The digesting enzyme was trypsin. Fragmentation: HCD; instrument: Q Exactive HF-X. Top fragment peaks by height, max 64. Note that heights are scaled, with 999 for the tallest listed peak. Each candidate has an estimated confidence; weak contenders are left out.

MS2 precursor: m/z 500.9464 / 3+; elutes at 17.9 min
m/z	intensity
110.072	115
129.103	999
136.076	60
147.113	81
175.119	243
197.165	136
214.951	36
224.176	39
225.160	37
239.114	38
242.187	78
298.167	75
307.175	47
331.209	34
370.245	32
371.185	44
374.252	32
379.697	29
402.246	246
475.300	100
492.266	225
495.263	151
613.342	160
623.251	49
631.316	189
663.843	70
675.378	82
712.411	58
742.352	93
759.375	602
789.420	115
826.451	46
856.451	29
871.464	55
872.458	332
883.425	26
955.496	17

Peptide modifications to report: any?
No, none to report.

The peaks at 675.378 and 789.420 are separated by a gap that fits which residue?
Between the peaks lies a gap of 114.042, matching asparagine (N), for which the residue mass is 114.043.

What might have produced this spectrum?
VRQTQVNEATKAR
Match confidence: 99%

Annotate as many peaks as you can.
175.119 → y1
613.342 → b5
789.420 → y7
475.300 → y4
675.378 → y6
298.167 → b5-H2O^2
712.411 → b6
871.464 → y8-NH3
307.175 → b5^2
826.451 → b7
374.252 → y3
955.496 → b8
Looks chimeric with: KIQNDAGVR [z=2] - b2 242.187, y3 331.209, b3 370.245, y4 402.246, y6 631.316, y7 759.375, y8 872.458